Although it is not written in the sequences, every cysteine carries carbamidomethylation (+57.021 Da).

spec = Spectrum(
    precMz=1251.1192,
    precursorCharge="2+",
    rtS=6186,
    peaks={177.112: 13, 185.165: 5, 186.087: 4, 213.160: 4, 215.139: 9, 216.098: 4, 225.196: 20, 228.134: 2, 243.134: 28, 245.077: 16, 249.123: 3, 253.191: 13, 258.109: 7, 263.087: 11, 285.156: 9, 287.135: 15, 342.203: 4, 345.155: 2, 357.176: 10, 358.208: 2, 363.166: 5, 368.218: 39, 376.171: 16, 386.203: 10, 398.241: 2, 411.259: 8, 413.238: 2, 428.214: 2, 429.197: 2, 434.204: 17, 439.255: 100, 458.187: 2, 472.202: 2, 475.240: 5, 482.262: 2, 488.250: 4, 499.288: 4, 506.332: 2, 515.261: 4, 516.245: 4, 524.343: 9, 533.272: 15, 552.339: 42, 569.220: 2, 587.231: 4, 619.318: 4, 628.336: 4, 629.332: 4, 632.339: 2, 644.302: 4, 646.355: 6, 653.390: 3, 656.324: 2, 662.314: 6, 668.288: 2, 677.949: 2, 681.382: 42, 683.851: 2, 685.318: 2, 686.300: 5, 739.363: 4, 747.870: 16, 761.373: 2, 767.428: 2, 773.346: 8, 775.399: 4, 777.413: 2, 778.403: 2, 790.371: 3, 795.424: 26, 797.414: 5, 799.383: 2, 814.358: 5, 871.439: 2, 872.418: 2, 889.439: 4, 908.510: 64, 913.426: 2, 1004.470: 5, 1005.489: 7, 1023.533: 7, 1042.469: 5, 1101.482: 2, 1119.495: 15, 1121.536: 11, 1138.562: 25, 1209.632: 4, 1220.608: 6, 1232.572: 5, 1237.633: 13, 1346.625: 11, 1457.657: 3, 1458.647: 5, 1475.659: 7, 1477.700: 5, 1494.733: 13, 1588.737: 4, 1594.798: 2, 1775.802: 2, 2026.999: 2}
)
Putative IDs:
#1 (+26)-LLDALENLDDVQEVFTNAVIED: fairly high, 90%
Modifications: an acetaldehyde adduct on the N-terminus | Theoretical neutral mass: 2500.2221 Da | Bonds covered: 15 of 21 | From protein: Probable transcriptional regulatory protein H16_A0916 (H16_A0916, Q0KD59) | Residues: 220-241 | Organism: Cupriavidus necator | Residues whose order the peaks leave open: L1-L2, Q12-E13, V14-F15, T16-A18, E21-D22
Labelled peaks:
- y2 +ED, 263.087
- y3 +I, 376.171
- y4 +V, 475.240
- y7 +TNA, 761.373
- b2 +(+26)-LL, 253.191
- b3 +D, 368.218
- b4 +A, 439.255
- b5 +L, 552.339
- b6 +E, 681.382
- b7 +N, 795.424
- b8 +L, 908.510
- b9 +D, 1023.533
- b10 +D, 1138.562
- b11 +V, 1237.633
- b13 +QE, 1494.733
- b18, 2026.999
- y2-H2O, 245.077
- b7-H2O, 777.413
- b7-NH3, 778.403
- b10-NH3, 1121.536
- b11-NH3, 1220.608
- b13-NH3, 1477.700
- a2, 225.196
- a4, 411.259
- a5, 524.343
- a6, 653.390
- a7, 767.428
- a11, 1209.632
- int. VI-CO, 185.165
- int. NA, 186.087
- int. VI, 213.160
- int. LE-CO, 215.139
- int. TN, 216.098
- int. NL, 228.134
- int. LE, 243.134
- int. FT, 249.123
- int. QE, 258.109
- int. NAV, 285.156
- int. TNA, 287.135
- int. VIE, 342.203
- int. FTN-H2O, 345.155
- int. LEN, 357.176
- int. FTN, 363.166
- int. TNAV, 386.203
- int. NAVI, 398.241
- int. LDAL, 413.238
- int. ALEN, 428.214
- int. DALE, 429.197
- int. FTNA, 434.204
- int. NLDD, 458.187
- int. ENLD, 472.202

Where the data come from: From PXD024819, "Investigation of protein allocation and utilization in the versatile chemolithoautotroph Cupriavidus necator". Derived from Cupriavidus necator H16. Sample conditions: strain: H16 (DSM 428); genome: GCA_000009285.2; material: whole cells; setting: chemostat steady state; medium: minimal medium, ammonium limitation (fructose carbon source); dilution rate: 0.25 per hour. Cleaved with trypsin. The peptide ions were fragmented by HCD; the mass spectrometer was Q Exactive HF.